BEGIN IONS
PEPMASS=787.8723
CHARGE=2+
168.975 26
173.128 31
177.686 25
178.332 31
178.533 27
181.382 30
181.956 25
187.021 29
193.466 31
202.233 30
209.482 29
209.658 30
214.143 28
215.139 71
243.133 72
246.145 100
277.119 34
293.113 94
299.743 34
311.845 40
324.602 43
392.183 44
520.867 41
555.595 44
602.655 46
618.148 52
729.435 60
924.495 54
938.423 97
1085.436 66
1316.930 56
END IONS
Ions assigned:
246.145	y2
243.133	b2
938.423	b8
215.139	a2
392.183	internal VYE
Top hit: ELFEQYGAVYEIN (prob. 0.55)
Precursor neutral mass: 1573.730 Da

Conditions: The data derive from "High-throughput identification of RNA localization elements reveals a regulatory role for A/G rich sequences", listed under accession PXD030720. Sample source (organism): Mus musculus. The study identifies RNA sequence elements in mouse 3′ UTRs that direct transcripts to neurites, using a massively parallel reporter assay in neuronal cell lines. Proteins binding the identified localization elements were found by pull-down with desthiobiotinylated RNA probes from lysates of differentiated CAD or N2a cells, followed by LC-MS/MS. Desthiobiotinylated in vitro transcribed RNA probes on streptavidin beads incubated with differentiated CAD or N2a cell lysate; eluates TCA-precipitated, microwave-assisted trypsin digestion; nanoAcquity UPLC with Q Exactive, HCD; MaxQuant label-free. The sample: material: RNA pull-down eluate from differentiated neuronal cell lysate; extract: desthiobiotinylated RNA affinity purification. The sample was digested using trypsin. The peptides were measured on Q Exactive HF. The software merged each recognised isotope cluster into one peak at charge 1.